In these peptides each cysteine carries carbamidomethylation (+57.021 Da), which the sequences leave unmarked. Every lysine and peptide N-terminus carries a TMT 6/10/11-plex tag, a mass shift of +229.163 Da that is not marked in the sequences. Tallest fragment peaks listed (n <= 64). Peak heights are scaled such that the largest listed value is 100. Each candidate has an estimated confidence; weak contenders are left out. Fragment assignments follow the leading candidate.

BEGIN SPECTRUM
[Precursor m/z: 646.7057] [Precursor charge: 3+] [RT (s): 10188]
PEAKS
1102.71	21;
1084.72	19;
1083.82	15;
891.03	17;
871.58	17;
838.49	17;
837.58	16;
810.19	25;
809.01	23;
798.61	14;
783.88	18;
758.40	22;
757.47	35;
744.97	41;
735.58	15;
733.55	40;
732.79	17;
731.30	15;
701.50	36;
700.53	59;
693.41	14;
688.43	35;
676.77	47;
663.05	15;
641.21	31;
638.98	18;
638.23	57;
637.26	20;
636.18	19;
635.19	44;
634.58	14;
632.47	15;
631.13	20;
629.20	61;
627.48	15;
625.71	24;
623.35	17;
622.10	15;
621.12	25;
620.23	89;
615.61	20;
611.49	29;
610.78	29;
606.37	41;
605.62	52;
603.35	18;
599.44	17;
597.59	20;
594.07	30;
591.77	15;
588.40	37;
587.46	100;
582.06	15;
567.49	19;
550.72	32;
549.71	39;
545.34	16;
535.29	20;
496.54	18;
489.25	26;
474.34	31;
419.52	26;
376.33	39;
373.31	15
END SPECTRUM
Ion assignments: y3 (373.31), y4 (474.34), y5 (587.46), y6 (700.53), y7 (837.58), y7^2 (419.52), y11^2 (591.77), b2 (545.34), b4 (757.47), b9^2 (620.23), b10^2 (676.77), b12^2 (783.88), y5 isotope (588.40), b4 isotope (758.40)
Best match: WEVLIGSSHILTPTR
Certainty: confident, 99%
Mods: only the fixed ones | Formula: C86[13C]4H145N22[15N]O24 | Theoretical neutral mass: 1937.0937 Da | Intensity explained: 30% | Bond coverage: 7 of 14 | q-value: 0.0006 | Protein: Syntaxin-binding protein 2 (STXBP2, Q15833) | Measured neutral mass: 1937.095 Da | Order taken from the database: W1-E2, V3-L4, I5-S8, P13-R15

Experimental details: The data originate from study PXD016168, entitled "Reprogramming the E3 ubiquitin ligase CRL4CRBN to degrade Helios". Sample origin: Homo sapiens. Recorded for this sample: run type: fraction series; strain: Jurkat; material: cells; health: T-cell acute lymphoblastic leukemia cell line; time: 4 hours; tmt channels: vehicle (DMSO) x3, ALV1 1 µM, ALV2 1 µM; fraction: 16. Protein cleavage by trypsin. The instrument was Orbitrap Fusion Lumos, and the fragmentation method was CID. Fragments were measured at unit resolution, so match them within 0.5 m/z.